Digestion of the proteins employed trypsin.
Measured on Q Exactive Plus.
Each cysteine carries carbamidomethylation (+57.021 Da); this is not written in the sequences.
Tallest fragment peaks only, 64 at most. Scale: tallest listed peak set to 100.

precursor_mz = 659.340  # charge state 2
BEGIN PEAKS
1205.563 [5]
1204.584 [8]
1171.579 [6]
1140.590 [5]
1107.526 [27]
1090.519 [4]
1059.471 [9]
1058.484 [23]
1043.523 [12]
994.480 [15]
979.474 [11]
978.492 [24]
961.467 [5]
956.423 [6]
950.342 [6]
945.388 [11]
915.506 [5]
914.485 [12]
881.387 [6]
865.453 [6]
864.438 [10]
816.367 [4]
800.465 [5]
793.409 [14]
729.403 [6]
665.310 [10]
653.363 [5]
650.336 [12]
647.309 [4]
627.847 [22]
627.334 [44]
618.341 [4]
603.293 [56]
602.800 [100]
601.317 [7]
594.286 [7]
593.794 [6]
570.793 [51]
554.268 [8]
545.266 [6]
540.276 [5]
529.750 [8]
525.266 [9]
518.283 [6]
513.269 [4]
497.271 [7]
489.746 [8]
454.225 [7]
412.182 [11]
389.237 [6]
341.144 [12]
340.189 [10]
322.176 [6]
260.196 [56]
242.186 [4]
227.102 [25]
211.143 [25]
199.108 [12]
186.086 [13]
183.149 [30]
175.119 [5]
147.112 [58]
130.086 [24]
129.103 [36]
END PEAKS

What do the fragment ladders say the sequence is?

The precursor, m/z 659.340 with charge state 2+, has neutral mass 1316.665 Da.

From a start of water plus a proton (19.018), the y ions read from the C-terminal end:
y1 147.112: +128.094 = K
y2 260.196: +113.084 = L/I
y3 389.237: +129.041 = E
y4 518.283: +129.046 = E
y5 665.310: +147.027 = M(+15.99)
y6 793.409: +128.099 = K
y7 864.438: +71.029 = A
y8 978.492: +114.054 = N
y9 1107.526: +129.034 = E
y10 1204.584: +97.058 = P
Gap between the last y ion and the whole peptide (MH+): 113.09 = L/I

We read the b series from the N-terminus, starting from a proton (1.007):
b2 211.143: +210.136 = a gap (could be L/I + P, in either order)
b3 340.189: +129.046 = E
b4 454.225: +114.036 = N
b5 525.266: +71.041 = A
b6 653.363: +128.097 = K
b(n) 1058.484: +405.121 = a gap, not read here
b(n) 1171.579: +113.095 = L/I
What remains between the final b ion and the whole peptide (MH+, less water)? 128.08 = K

Match: LPENAKM(+15.99)EEIK, calculated mass 1316.665 Da. These steps cannot tell L from I.

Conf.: 99%
Assignments: y1-H2O 129.103 | y1-NH3 130.086 | y1 147.112 | a2 183.149 | internal NA 186.086 | internal PE-CO 199.108 | b2 211.143 | internal PE 227.102 | y2-H2O 242.186 | y2 260.196 | b3-H2O 322.176 | b3 340.189 | internal PEN 341.144 | y3 389.237 | internal PENA 412.182 | b4 454.225 | y8++ 489.746 | a5 497.271 | y4 518.283 | b5 525.266 | b9++ 529.750 | internal PENAK 540.276 | y9-H2O++ 545.266 | y9++ 554.268 | y10-CH4SO++ 570.793 | y10-H2O++ 593.794 | y10-NH3++ 594.286 | y5-CH4SO 601.317 | y10++ 602.800 | precursor-CH4SO++ 627.334 | y5-H2O 647.309 | precursor-H2O++ 650.336 | b6 653.363 | y5 665.310 | y6 793.409 | y7 864.438 | y8-CH4SO 914.485 | y8-NH3 961.467 | y8 978.492 | b9-CH4SO 994.480 | b9 1058.484 | y9-NH3 1090.519 | y9 1107.526 | y10-CH4SO 1140.590 | b10 1171.579 | y10 1204.584